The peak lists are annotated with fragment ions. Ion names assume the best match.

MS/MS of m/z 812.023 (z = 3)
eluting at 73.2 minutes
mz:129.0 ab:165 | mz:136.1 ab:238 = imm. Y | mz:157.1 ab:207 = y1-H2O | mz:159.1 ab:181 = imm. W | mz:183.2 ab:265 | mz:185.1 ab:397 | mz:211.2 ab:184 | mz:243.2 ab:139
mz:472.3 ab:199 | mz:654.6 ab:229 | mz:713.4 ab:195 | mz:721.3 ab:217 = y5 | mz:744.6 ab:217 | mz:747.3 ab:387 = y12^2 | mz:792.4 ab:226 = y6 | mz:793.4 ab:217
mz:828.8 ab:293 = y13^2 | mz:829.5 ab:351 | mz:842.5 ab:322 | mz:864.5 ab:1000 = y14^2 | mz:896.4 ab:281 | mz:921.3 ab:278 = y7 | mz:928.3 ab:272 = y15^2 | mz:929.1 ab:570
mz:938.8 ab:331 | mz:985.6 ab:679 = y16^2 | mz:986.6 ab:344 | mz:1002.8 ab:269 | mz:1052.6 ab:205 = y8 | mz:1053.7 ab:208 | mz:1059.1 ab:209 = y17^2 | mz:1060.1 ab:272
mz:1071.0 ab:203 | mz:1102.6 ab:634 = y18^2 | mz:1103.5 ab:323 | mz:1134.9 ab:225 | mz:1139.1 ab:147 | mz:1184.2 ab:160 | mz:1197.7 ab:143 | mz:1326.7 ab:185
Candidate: ETSFNQAYGRDLMEAQEWCR
Confidence: 0.99
Observed mass: 2433.047 Da
Stretches of unproven order: E1-T2, G9-L12, Q16-R20

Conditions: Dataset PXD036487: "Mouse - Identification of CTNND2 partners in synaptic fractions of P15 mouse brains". Sample species: Mus musculus. The sample: strain: Swiss; material: brain synaptic membrane fraction; time: postnatal day 15. Cleaved with trypsin. Which instrument and fragmentation? Orbitrap Fusion and HCD. Fragment tolerance: 0.5 m/z.